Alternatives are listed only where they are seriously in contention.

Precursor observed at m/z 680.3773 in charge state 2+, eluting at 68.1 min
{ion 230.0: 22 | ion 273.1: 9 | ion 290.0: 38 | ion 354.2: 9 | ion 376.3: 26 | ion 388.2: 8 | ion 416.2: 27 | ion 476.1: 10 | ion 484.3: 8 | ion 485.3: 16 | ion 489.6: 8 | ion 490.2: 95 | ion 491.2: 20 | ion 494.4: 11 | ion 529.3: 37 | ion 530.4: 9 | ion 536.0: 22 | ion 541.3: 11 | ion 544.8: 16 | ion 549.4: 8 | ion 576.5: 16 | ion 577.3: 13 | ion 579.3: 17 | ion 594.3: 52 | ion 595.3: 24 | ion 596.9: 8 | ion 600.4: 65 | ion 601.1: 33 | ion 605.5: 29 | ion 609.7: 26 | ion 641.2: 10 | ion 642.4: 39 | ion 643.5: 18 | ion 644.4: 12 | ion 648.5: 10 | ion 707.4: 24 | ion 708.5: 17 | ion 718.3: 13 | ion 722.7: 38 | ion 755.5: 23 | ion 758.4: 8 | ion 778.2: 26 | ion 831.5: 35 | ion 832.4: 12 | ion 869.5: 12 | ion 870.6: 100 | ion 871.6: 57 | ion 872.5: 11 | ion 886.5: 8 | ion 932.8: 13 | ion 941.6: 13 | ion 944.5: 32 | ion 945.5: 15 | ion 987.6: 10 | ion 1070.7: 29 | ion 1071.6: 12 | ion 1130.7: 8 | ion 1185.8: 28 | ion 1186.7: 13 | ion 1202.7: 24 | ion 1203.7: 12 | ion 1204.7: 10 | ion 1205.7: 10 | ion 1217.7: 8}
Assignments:
290.0 y2
388.2 a1
416.2 b1 or y7++
490.2 y4
491.2 y4 13C
529.3 b2
530.4 b2 13C
642.4 b3
643.5 b3 13C
718.3 y6
755.5 b4
831.5 y7
832.4 y7 13C
870.6 b5
871.6 b5 13C
941.6 b6
944.5 y8
945.5 y8 13C
1070.7 b7
1071.6 b7 13C
1185.8 b8
1186.7 b8 13C
First choice: [TMT6plex]-WLLLDAEDR 99%
PTMs: a TMT 6/10/11-plex tag on the N-terminus
Formula: C59[13C]4H99N14[15N]O18
Calculated monoisotopic mass: 1358.7397 Da
Error: +0.3 ppm
Explained intensity: 48%
Bond coverage: 8 of 8
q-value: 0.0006
Neutral mass: 1358.740 Da
Order not fixed by the main ion series: none

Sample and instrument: Sample source (organism): Pelagomonas calceolata. Sample details: strain: CCMP1756; material: cells; medium: Aquil synthetic seawater; mixed conditions: iron replete, deplete and resupply at high and low light, day and night, plus pooled reference; fraction: 4. Cleaved with trypsin. Fragmentation: CID; instrument: LTQ Orbitrap Velos. Expect fragment mass errors of up to 0.5 m/z.